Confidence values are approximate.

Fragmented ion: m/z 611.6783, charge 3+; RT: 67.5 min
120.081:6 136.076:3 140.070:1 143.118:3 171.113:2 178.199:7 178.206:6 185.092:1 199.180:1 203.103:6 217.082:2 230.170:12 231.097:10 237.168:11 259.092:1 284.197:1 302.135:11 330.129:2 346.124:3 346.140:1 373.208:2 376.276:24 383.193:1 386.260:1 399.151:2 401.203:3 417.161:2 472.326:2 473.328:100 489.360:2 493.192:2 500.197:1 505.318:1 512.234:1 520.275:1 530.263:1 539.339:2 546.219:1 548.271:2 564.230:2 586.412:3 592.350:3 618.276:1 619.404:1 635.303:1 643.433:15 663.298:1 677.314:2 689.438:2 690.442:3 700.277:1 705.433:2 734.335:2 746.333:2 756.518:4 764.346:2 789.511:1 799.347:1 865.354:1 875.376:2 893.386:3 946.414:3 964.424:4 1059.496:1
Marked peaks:
120.081  Imm-F
143.118  int(AV-CO)
171.113  int(AV)
203.103  a2
217.082  int(SE)
230.170  whole tag
231.097  b2
237.168  y2++
259.092  int(EE)
284.197  int(LIG)
302.135  b3
330.129  int(EEA)
346.124  int(SEE)
373.208  a4
376.276  y1
383.193  b4-H2O
401.203  b4
417.161  int(SEEA)
473.328  y2
493.192  int(FSEE)
520.275  a5
530.263  b5-H2O
548.271  b5
586.412  y3
635.303  b6
643.433  y4
746.333  b7-H2O
756.518  y5
764.346  b7
875.376  b8-H2O
893.386  b8
946.414  b9-H2O
964.424  b9
1059.496  b10-H2O
Top hit: TEAVFSEEALIGIPK(tmt) (0.99)
PTMs: a TMT 6/10/11-plex tag on K15
Formula: C81[13C]4H138N17[15N]O26
Monoisotopic mass: 1832.0134 Da
Bond coverage: 13 of 14
Taxon: Mus musculus
Neutral mass: 1832.013 Da

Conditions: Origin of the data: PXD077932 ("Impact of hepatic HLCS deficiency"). The sample was sourced from Mus musculus. Conditions of this sample: run type: fraction series; material: liver; genotype: Hlcs floxed; time: 24 h fasted; tmt mix: eGFP-injected control and iCre-injected Hlcs liver knockout; fraction: 16. The proteins underwent trypsin digestion. Measured on Orbitrap Fusion Lumos (HCD).